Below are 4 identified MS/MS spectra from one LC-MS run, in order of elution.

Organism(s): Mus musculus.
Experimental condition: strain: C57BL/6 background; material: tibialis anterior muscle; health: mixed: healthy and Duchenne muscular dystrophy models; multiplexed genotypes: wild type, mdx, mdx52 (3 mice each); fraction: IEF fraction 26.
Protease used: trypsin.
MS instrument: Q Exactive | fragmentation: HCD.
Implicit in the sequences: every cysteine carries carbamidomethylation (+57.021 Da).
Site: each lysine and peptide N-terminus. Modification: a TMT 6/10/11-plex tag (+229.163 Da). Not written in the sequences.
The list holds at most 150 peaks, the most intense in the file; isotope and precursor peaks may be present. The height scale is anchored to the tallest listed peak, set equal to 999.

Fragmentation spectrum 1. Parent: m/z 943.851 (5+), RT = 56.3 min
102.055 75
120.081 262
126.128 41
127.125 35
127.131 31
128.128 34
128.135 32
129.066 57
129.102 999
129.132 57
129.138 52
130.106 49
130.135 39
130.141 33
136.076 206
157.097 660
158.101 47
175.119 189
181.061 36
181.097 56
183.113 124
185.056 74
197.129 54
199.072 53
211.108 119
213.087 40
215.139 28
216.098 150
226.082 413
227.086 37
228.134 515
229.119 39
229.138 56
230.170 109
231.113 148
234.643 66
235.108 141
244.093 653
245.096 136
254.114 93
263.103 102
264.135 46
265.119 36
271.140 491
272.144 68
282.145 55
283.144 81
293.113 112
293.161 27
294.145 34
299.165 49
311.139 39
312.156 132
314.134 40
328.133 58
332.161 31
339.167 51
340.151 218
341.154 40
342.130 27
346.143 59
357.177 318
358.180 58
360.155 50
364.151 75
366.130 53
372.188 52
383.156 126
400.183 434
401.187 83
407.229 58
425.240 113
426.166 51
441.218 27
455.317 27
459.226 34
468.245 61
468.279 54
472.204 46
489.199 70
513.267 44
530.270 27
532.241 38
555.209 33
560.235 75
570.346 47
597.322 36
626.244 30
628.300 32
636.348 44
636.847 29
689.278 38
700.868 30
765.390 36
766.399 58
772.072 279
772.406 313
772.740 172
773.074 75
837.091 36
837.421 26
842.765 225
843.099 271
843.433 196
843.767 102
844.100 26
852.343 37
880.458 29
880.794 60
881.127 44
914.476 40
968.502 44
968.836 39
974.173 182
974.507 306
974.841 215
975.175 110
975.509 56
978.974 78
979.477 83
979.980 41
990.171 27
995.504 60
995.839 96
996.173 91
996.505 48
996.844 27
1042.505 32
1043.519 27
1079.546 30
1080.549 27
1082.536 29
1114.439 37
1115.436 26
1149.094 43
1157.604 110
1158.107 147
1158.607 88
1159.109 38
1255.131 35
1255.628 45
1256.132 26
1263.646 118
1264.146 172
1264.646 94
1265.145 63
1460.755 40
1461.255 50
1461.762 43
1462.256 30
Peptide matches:
1) NEIDFYEAFMEEPMTIPDKPNSEEEIVSFVEEHRR, 85%
Monoisotopic mass: 4714.2613 Da; Organism: Mus musculus; Termini: one end was not made by the enzyme; Order taken from the database: N1-E12, P13-T15, P17-D18, P20-E23, I26-V27, S28-E31, H33-R34
Assigned peaks:
* 772.406 = y17+++ M+1
* 772.072 = y17+++
* 843.099 = y19+++ M+1
* 120.081 = Imm-F
* 842.765 = y19+++
* 136.076 = Imm-Y
* 843.433 = y19+++ M+2
* 175.119 = y1
* 1264.146 = y19++ M+1
* 772.740 = y17+++ M+2
* 1158.107 = y17++ M+1
* 1263.646 = y19++
* 1157.604 = y17++
* 230.170 = tag ion
* 843.767 = y19+++ M+3
* 1264.646 = y19++ M+2
* 1158.607 = y17++ M+2
* 979.477 = y16++ M+1
* 978.974 = y16++
* 102.055 = Imm-E
* 364.151 = int YEA
* 773.074 = y17+++ M+3
* 234.643 = y3++
* 1265.145 = y19++ M+3
* 880.794 = y20+++ M+1
* 346.143 = int YEA-H2O
* 129.132 = reporter
* 468.279 = y3
* 129.138 = reporter
* 426.166 = int DFY
* 299.165 = y4++
* 570.346 = int PDK
* 1255.628 = y19-NH3++ M+1
* 636.348 = y10++
* 881.127 = y20+++ M+2
* 1149.094 = y17-NH3++
* 126.128 = reporter
* 979.980 = y16++ M+2
* 130.135 = reporter
* 1159.109 = y17++ M+3
* 597.322 = y4
* 765.390 = y12++
* 127.125 = reporter
* 1255.131 = y19-NH3++
* 128.128 = reporter
* 555.209 = int DFYE
* 130.141 = reporter
* 1042.505 = y8-NH3
* 128.135 = reporter
* 127.131 = reporter
* 700.868 = y11++
* 880.458 = y20+++
* 636.847 = y10++ M+1
* 990.171 = y23+++
* 530.270 = y8++
* 1256.132 = y19-NH3++ M+2

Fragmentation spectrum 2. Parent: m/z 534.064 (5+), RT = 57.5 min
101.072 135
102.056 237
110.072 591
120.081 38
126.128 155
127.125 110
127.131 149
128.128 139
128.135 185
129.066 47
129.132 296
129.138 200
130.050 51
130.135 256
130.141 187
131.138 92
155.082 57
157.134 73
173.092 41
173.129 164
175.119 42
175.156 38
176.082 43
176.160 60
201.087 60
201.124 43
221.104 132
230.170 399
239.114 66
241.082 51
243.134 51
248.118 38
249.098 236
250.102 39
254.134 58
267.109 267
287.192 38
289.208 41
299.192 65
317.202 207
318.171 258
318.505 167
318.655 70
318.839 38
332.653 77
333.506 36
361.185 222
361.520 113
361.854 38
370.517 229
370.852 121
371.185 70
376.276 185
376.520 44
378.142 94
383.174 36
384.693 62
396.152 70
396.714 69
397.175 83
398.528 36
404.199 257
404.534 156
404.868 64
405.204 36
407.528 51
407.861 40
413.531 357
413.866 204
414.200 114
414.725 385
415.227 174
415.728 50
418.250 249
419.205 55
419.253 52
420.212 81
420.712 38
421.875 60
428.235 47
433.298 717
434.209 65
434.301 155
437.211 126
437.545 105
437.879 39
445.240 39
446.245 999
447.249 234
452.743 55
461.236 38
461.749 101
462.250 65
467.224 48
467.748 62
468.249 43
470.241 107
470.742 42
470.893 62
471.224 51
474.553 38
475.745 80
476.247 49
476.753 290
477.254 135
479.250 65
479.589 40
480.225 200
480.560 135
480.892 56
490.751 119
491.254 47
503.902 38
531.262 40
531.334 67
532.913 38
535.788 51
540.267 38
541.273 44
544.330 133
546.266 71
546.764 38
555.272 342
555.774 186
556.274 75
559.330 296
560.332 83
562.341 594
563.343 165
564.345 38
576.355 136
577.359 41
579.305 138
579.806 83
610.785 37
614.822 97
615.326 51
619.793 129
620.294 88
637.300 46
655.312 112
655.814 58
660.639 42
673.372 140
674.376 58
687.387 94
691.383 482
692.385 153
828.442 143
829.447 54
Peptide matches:
1) SELQAALEEAEASLEHEEGK, carrying a calcium ion in place of two protons (+37.947 Da) at an undetermined site, 90%
Organism: Mus musculus
Assigned peaks:
* 446.245 = b2
* 433.298 = y2
* 562.341 = y3
* 110.072 = Imm-H
* 691.383 = y4
* 230.170 = tag ion
* 414.725 = y5++
* 559.330 = b3
* 129.132 = reporter
* 267.109 = int EH
* 130.135 = reporter
* 418.250 = a2
* 102.056 = Imm-E
* 249.098 = int EH-H2O
* 447.249 = b2 M+1
* 317.202 = b1
* 129.138 = reporter
* 130.141 = reporter
* 376.276 = y1
* 128.135 = reporter
* 415.227 = y5++ M+1
* 563.343 = y3 M+1
* 173.129 = int SL-CO
* 434.301 = y2 M+1
* 126.128 = reporter
* 692.385 = y4 M+1
* 127.131 = reporter
* 828.442 = y5
* 673.372 = y4-H2O
* 128.128 = reporter
* 579.305 = y8++
* 101.072 = Imm-Q
* 544.330 = y3-H2O
* 127.125 = reporter
* 470.241 = y6-H2O++
* 614.822 = y9++
* 378.142 = int EHE-H2O
* 687.387 = b4
* 131.138 = reporter
* 560.332 = b3 M+1
* 579.806 = y8++ M+1
* 396.152 = int EHE
* 531.334 = a3
* 239.114 = int EH-CO
* 479.250 = y6++
* 201.087 = int EA
* 674.376 = y4-H2O M+1
* 829.447 = y5 M+1
* 419.253 = a2 M+1
* 615.326 = y9++ M+1
* 535.788 = y7++
* 243.134 = int EL
* 415.728 = y5++ M+2
* 467.224 = int SLEH
* 428.235 = b2-H2O
* 201.124 = int SL
* 660.639 = y16+++
* 470.742 = y6-H2O++ M+1
* 289.208 = a1
* 173.092 = int EA-CO
* 250.102 = int EH-H2O M+1
* 564.345 = y3 M+2

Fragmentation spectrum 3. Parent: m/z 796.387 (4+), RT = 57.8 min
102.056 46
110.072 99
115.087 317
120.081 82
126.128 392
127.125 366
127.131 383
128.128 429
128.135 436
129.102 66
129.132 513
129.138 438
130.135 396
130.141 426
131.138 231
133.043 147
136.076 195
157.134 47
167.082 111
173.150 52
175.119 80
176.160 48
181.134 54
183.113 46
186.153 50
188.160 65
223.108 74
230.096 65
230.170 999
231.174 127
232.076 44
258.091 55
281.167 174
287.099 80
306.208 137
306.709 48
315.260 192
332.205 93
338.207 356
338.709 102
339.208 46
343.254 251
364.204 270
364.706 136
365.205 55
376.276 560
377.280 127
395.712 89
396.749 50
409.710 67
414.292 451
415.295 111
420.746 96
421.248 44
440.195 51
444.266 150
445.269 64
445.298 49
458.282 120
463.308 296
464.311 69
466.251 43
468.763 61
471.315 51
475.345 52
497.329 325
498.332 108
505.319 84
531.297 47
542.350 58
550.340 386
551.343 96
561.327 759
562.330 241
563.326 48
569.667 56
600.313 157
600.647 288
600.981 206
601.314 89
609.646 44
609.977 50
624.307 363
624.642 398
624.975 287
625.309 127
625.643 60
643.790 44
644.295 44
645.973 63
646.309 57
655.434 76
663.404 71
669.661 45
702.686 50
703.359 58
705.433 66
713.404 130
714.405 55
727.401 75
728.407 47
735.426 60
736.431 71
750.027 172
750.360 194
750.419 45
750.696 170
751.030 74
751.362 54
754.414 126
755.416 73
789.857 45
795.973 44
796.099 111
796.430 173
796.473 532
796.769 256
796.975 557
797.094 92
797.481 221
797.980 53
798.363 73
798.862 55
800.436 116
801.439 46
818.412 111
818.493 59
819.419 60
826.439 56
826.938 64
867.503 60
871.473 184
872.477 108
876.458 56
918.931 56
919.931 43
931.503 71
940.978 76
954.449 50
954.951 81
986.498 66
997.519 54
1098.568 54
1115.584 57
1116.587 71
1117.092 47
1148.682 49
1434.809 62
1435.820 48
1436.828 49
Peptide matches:
1) IAM(+15.99)PCLCAIAGALPPDYVDASYSSK and a calcium ion in place of two protons (+37.947 Da), position not fixed by the fragments, 90%
Organism: Mus musculus
Assigned peaks:
* 230.170 = tag ion
* 561.327 = b3
* 376.276 = y1
* 129.132 = reporter
* 414.292 = b2
* 129.138 = reporter
* 128.135 = reporter
* 128.128 = reporter
* 130.141 = reporter
* 130.135 = reporter
* 126.128 = reporter
* 550.340 = y3
* 127.131 = reporter
* 127.125 = reporter
* 497.329 = b3-CH4SO
* 463.308 = y2
* 343.254 = b1
* 562.330 = b3 M+1
* 131.138 = reporter
* 136.076 = Imm-Y
* 315.260 = a1
* 871.473 = y6
* 133.043 = Imm-C(cam)
* 713.404 = y4
* 231.174 = tag ion M+1
* 377.280 = y1 M+1
* 754.414 = b5-CH4SO
* 800.436 = y5
* 818.412 = b5
* 415.295 = b2 M+1
* 498.332 = b3-CH4SO M+1
* 872.477 = y6 M+1
* 551.343 = y3 M+1
* 954.951 = y16++ M+1
* 755.416 = b5-CH4SO M+1
* 798.363 = y12++
* 931.503 = b6
* 464.311 = y2 M+1
* 986.498 = y7
* 819.419 = b5 M+1
* 867.503 = b6-CH4SO
* 918.931 = y15++
* 714.405 = y4 M+1
* 798.862 = y12++ M+1
* 1098.568 = b8-CH4SO
* 954.449 = y16++
* 445.298 = y2-H2O
* 801.439 = y5 M+1

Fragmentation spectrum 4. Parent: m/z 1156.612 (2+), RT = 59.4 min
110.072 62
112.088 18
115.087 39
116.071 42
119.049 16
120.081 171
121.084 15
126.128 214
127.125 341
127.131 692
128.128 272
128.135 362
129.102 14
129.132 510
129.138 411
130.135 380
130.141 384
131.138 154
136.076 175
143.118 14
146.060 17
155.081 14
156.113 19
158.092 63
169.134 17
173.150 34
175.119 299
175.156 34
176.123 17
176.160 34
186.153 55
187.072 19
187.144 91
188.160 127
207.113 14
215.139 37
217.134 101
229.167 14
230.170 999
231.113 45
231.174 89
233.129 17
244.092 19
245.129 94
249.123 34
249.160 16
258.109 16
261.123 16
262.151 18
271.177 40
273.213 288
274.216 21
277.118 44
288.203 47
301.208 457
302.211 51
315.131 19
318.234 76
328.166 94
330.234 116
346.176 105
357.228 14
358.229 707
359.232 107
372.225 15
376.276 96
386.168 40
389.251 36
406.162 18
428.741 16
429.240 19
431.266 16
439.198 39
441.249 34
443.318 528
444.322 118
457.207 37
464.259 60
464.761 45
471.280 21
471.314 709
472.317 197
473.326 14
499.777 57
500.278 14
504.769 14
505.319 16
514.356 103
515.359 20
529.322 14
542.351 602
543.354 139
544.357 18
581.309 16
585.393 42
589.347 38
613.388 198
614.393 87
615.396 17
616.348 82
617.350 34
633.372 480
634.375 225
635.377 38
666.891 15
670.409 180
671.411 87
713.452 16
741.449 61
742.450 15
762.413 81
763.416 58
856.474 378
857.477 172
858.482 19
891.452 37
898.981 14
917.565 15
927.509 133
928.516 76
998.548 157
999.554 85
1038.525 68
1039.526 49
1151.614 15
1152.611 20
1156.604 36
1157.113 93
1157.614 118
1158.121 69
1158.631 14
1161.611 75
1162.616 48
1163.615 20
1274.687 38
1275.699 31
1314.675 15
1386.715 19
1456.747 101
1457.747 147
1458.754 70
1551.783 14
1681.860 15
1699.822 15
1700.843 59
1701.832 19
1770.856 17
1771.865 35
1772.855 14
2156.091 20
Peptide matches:
1) AGLAAGADAAYIFEEPFTIR, 99%
Monoisotopic mass: 2311.2051 Da; Organism: Mus musculus; Termini: one end was not made by the enzyme; Order taken from the database: P16-F17
Assigned peaks:
* 230.170 = tag ion
* 471.314 = b3
* 358.229 = b2
* 127.131 = reporter
* 542.351 = b4
* 443.318 = a3
* 129.132 = reporter
* 633.372 = y5
* 301.208 = b1
* 129.138 = reporter
* 130.141 = reporter
* 130.135 = reporter
* 856.474 = b8
* 128.135 = reporter
* 127.125 = reporter
* 175.119 = y1
* 273.213 = a1
* 128.128 = reporter
* 634.375 = y5 M+1
* 126.128 = reporter
* 613.388 = b5
* 472.317 = b3 M+1
* 670.409 = b6
* 136.076 = Imm-Y
* 857.477 = b8 M+1
* 120.081 = Imm-F
* 998.548 = b10
* 131.138 = reporter
* 1457.747 = y12 M+1
* 543.354 = b4 M+1
* 927.509 = b9
* 444.322 = a3 M+1
* 1157.614 = p++ M+2
* 330.234 = a2
* 359.232 = b2 M+1
* 346.176 = int PFT
* 514.356 = a4
* 217.134 = int PF-CO
* 1456.747 = y12
* 328.166 = int PFT-H2O
* 245.129 = int PF
* 1157.113 = p++ M+1
* 187.144 = int TI-CO
* 231.174 = tag ion M+1
* 671.411 = b6 M+1
* 614.393 = b5 M+1
* 999.554 = b10 M+1
* 616.348 = y5-NH3
* 762.413 = y6
* 928.516 = b9 M+1
* 1161.611 = b11
* 1458.754 = y12 M+2
* 1158.121 = p++ M+3
* 1038.525 = y8
* 158.092 = y1-NH3
* 741.449 = b7
* 763.416 = y6 M+1
* 302.211 = b1 M+1
* 1039.526 = y8 M+1
* 1162.616 = b11 M+1
* 288.203 = y2
* 231.113 = int FT-H2O
* 277.118 = int FE
* 585.393 = a5
* 271.177 = y2-NH3
* 635.377 = y5 M+2
* 1274.687 = b12
* 891.452 = y7
* 215.139 = int TI
* 389.251 = y3
* 1156.604 = p++
* 1771.865 = y16 M+1
* 249.123 = int FT
* 617.350 = y5-NH3 M+1
* 1275.699 = b12 M+1
* 274.216 = a1 M+1
* 1152.611 = y9 M+1
* 515.359 = a4 M+1
* 1163.615 = b11 M+2
* 858.482 = b8 M+2
* 315.131 = int AGAD
* 187.072 = int AD
* 244.092 = int GAD
* 544.357 = b4 M+2
* 112.088 = Imm-R-NH3
* 406.162 = int FEE
* 176.123 = y1 M+1
* 615.396 = b5 M+2
* 1770.856 = y16
* 258.109 = int ADA
* 713.452 = a7
* 742.450 = b7 M+1
* 1699.822 = y15
* 1151.614 = y9
* 372.225 = y3-NH3
* 1314.675 = y10
* 121.084 = Imm-F M+1
* 1772.855 = y16 M+2